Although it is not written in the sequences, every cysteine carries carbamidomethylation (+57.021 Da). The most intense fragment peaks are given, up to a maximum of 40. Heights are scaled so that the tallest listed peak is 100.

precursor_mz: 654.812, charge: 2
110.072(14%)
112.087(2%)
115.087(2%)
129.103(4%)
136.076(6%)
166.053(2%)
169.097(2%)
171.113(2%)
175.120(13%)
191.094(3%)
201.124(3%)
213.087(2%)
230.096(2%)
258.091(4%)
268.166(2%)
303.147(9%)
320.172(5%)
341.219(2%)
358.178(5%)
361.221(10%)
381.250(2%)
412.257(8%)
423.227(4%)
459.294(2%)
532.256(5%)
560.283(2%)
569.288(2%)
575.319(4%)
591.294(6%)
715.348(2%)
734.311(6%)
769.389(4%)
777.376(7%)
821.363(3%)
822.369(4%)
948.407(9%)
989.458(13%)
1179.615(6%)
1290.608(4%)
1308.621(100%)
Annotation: 175.12 -> y1, 361.22 -> y3, 575.32 -> y5, 777.38 -> y7, 989.46 -> y9, 320.17 -> b2, 532.26 -> b4, 734.31 -> b6, 948.41 -> b8, 303.15 -> b2-17, 1308.62 -> precursor, 112.09 -> imm. R-17, 136.08 -> imm. Y
Sequences that fit:
1. YRPDSDVN[Deamidated]SVR | 98%
Molecular formula: C54H85N17O21
Calculated mass: 1307.6106 Da
Backbone bonds with an ion: 5 of 10
Protein: General stress protein 69 (yhdN7, A0ABY3Z3K4)
Protein positions: 223-233
Measured neutral mass: 1307.609 Da

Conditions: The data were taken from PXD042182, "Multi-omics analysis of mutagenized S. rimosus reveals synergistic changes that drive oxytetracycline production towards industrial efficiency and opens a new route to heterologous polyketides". The material is from Streptomyces rimosus subsp. rimosus. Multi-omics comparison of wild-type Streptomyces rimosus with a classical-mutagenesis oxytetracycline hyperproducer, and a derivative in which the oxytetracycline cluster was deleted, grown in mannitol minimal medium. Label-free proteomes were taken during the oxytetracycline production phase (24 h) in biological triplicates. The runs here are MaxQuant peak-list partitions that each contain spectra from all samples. Sample conditions: material: cells. Cleavage enzyme: trypsin. What were the spectra measured on? Q Exactive HF. The software merged each recognised isotope cluster into one peak at charge 1.